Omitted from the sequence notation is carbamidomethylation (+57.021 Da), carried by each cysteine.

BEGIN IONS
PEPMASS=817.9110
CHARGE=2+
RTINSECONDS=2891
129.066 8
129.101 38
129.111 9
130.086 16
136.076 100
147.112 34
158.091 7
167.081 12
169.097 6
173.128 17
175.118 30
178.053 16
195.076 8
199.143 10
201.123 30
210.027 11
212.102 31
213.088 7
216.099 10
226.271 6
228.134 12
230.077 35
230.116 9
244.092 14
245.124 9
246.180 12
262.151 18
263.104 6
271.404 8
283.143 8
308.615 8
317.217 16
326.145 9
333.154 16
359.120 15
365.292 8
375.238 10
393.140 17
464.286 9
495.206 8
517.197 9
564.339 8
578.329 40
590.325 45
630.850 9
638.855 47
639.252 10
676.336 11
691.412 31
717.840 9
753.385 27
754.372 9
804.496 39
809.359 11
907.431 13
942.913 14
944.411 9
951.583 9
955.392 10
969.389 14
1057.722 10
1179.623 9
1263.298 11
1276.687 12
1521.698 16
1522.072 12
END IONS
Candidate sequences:
1) AGDDPNNFLINFAVK: confident, 99%
Mass error: -1.6 ppm
Intensity explained: 37%
Backbone bonds with an ion: 11 of 14
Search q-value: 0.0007
Observed mass: 1633.807 Da
Order taken from the database: A1-G2, N6-F8
Identified fragments:
| m/z | ion |
|---|---|
| 147.112 | y1 |
| 246.180 | y2 |
| 317.217 | y3 |
| 464.286 | y4 |
| 578.329 | y5 |
| 691.412 | y6 |
| 804.496 | y7 |
| 590.325 | y10²⁺ |
| 638.855 | y11²⁺ |
| 129.066 | b2 |
| 244.092 | b3 |
| 359.120 | b4 |
| 944.411 | b9 |
| 129.101 | y1-H2O |
| 130.086 | y1-NH3 |
| 216.099 | a3 |
| 326.145 | int PNN |
| 333.154 | int NFA |

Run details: The origin of the sample is Dictyostelium discoideum. Anti-FOS antibody bead immunoprecipitation from CHAPS lysate, elution with methylfucoside in urea, reduction, alkylation, LysC/trypsin digestion, C18 cleanup; nanoLC 75 min gradient, Q Exactive Plus, stepped HCD, top 20. The sample: strain: AX3; genotype: wild type; treatment: immunoprecipitation with anti-O-Ser-fucose antibody; extract: anti-FOS immunoprecipitate. The digestion used trypsin. Spectra were acquired by HCD fragmentation; the instrument was Q Exactive Plus.